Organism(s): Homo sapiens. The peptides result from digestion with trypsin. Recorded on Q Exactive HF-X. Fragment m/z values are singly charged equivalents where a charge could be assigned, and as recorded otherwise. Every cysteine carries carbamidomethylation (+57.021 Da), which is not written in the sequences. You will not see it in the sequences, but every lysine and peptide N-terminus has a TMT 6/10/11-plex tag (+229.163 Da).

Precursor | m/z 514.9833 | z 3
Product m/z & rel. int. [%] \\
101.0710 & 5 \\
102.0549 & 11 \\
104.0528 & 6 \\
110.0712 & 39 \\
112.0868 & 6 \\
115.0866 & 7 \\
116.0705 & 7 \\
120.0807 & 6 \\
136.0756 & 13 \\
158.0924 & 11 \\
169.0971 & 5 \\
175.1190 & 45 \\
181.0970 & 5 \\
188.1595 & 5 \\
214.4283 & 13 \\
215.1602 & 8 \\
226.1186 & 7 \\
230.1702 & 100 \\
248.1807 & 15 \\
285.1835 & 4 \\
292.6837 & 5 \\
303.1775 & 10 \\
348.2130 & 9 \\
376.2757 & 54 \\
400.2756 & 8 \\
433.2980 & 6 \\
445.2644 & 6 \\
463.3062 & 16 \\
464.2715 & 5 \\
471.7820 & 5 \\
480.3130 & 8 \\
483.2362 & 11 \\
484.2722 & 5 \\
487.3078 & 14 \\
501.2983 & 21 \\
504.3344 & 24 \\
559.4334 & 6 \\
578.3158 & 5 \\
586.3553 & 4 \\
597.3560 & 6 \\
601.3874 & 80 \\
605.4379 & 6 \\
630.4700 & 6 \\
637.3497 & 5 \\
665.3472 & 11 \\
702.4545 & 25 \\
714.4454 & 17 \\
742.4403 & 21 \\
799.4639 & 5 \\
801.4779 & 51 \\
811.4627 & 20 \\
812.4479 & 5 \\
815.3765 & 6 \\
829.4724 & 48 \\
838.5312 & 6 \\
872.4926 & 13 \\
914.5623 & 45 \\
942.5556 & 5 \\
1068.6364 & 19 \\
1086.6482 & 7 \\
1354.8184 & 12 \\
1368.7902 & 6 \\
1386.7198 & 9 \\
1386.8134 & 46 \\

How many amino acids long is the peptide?
Its length is 9 residues.

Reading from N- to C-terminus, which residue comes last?
It is lysine (K).

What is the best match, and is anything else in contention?
RDIQSLPQK 0.99

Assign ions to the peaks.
{"101.0710": "imm Q", "112.0868": "imm R-NH3", "230.1702": "whole tag", "292.6837": "y3-NH3^2", "376.2757": "y1", "471.7820": "b6^2", "484.2722": "b2-NH3", "487.3078": "y2-NH3", "501.2983": "b2", "504.3344": "y2", "597.3560": "b3-NH3", "601.3874": "y3", "714.4454": "a4", "742.4403": "b4", "801.4779": "a5", "811.4627": "b5-H2O", "812.4479": "b5-NH3", "829.4724": "b5", "914.5623": "a6", "942.5556": "b6"}

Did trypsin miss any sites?
The count is 1, after R1.

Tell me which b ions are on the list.
b2, b4, b5 and b6.